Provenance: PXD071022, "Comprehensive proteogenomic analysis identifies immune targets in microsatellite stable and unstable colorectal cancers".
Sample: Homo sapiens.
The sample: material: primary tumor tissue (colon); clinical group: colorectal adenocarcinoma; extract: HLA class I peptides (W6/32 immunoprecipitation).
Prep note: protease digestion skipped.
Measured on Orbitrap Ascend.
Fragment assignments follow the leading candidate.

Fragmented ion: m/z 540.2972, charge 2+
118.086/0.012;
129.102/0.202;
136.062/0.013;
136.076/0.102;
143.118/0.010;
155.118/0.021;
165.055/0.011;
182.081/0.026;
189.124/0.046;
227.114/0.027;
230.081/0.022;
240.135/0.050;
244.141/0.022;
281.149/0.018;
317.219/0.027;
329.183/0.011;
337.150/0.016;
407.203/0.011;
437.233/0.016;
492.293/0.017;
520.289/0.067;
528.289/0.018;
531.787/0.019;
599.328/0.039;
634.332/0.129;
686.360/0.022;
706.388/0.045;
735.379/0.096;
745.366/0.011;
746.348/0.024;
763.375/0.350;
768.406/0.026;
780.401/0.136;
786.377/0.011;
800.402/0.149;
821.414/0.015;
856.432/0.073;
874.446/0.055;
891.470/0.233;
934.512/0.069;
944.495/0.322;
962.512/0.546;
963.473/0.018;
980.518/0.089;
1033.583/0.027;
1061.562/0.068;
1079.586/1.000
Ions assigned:
- y1 +V, 118.086
- y2 +A, 189.124
- y3 +K, 317.219
- b2 +SR, 244.141
- b3 +Y, 407.203
- b4 +L, 520.289
- b5 +N, 634.332
- b6 +E, 763.375
- b7 +K, 891.470
- b8 +A, 962.512
- b2-NH3, 227.114
- b6-H2O, 745.366
- b6-NH3, 746.348
- b7-NH3, 874.446
- b7-H2O(2+), 437.233
- b8-H2O, 944.495
- a4, 492.293
- a6, 735.379
- a8, 934.512
- precursor-NH3(2+), 531.787
- precursor, 1079.586
- EKA internal, 329.183
- imm. Y, 136.076
Candidate sequences:
1. SRYLNEKAV | 0.99
PTMs: none
Formula: C47H78N14O15
Intensity explained: 74%
Bond coverage: 7 of 8
Protein match: Phosphatidylinositol-binding clathrin assembly protein (PICALM, Q13492)
Protein positions: 128-136
Neutral mass: 1078.580 Da